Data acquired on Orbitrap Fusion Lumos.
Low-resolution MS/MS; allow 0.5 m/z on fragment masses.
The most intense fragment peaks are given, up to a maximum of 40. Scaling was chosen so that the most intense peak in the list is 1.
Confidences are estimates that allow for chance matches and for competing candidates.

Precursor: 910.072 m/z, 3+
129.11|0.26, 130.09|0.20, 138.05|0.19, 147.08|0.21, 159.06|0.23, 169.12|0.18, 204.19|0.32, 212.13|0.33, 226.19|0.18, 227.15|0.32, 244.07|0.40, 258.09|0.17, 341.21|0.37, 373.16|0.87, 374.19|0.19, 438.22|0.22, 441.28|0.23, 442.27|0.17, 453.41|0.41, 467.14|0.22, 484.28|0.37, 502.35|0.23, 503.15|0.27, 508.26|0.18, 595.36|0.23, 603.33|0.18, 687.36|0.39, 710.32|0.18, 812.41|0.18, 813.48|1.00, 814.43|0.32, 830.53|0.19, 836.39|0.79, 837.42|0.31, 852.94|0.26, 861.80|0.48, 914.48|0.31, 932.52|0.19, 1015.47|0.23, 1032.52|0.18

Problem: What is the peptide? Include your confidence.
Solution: ITNHEDGS[Phospho]PVNEPNETTPLTEPEK
Chance of being right: 98%
Alternatives: none in contention

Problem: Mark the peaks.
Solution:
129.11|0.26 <y1-H2O+>, 130.09|0.20 <unknown>, 138.05|0.19 <unknown>, 147.08|0.21 <y1+>, 159.06|0.23 <unknown>, 169.12|0.18 <unknown>, 204.19|0.32 <unknown>, 212.13|0.33 <unknown>, 226.19|0.18 <unknown>, 227.15|0.32 <unknown>, 244.07|0.40 <unknown>, 258.09|0.17 <y2-H2O+>, 341.21|0.37 <unknown>, 373.16|0.87 <y3+>, 374.19|0.19 <y3+ isotope>, 438.22|0.22 <a4+>, 441.28|0.23 <unknown>, 442.27|0.17 <unknown>, 453.41|0.41 <unknown>, 467.14|0.22 <b9-H3PO4++>, 484.28|0.37 <unknown>, 502.35|0.23 <y4+>, 503.15|0.27 <unknown>, 508.26|0.18 <y9++>, 595.36|0.23 <b5+>, 603.33|0.18 <y5+>, 687.36|0.39 <b12++>, 710.32|0.18 <b6+>, 812.41|0.18 <unknown>, 813.48|1.00 <y7+>, 814.43|0.32 <y7+ isotope>, 830.53|0.19 <unknown>, 836.39|0.79 <b8-H3PO4+>, 837.42|0.31 <b8-H3PO4+ isotope>, 852.94|0.26 <unknown>, 861.80|0.48 <unknown>, 914.48|0.31 <y8+>, 932.52|0.19 <y17-H3PO4++>, 1015.47|0.23 <y9+>, 1032.52|0.18 <b10-H3PO4+>

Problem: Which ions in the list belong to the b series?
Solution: b5, b6 and b12.

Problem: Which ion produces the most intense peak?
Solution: mz=813.48; ion=y7+; description=the last 7 residues (PLTEPEK), charge 1+